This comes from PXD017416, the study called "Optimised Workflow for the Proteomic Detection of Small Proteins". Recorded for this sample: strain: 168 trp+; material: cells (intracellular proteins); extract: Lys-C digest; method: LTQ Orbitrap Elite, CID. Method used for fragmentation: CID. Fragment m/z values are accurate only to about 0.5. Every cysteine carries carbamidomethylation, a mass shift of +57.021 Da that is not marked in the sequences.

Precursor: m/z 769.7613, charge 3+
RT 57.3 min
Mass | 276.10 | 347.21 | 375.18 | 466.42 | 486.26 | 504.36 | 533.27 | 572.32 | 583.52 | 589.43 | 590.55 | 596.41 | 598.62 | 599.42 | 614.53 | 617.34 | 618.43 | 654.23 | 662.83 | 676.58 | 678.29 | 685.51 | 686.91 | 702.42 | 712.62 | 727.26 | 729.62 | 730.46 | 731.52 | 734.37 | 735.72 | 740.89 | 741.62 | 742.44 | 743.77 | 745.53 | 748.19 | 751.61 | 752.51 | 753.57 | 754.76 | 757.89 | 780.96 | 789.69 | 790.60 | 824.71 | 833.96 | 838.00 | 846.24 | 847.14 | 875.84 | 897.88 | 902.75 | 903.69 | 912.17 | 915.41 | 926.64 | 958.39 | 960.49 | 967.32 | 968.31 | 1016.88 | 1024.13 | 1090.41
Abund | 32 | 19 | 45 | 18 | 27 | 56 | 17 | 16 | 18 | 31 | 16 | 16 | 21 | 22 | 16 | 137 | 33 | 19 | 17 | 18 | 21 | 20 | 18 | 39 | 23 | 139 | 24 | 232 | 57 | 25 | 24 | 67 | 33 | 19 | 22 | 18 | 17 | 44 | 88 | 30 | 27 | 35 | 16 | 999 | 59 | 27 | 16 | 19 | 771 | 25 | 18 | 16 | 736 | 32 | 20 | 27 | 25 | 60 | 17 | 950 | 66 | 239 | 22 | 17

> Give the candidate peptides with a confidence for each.
GAFVEILPGVEGLVHISQISNK
Match confidence: 0.99

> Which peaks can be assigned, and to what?
789.69 [y15^2 or y7] | 967.32 [y18^2] | 846.24 [y16^2] | 902.75 [y17^2] | 1016.88 [y19^2] | 730.46 [b7] | 727.26 [y20^3] | 617.34 [b6] | 740.89 [y14^2] | 731.52 [b7 iso1] | 504.36 [b5] | 375.18 [b4] | 618.43 [b6 iso1] | 276.10 [b3] | 486.26 [b5-18] | 926.64 [y8] | 599.42 [b6-18] | 1024.13 [b20^2] | 598.62 [y11^2]

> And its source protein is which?
Small ribosomal subunit protein bS1 homolog (ypfD, P38494), residues 287 to 308.

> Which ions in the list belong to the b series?
b3, b4, b5, b6, b7 and b20.

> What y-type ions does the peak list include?
y8, y11, y14, y16, y17, y18, y19 and y20.

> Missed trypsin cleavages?
No.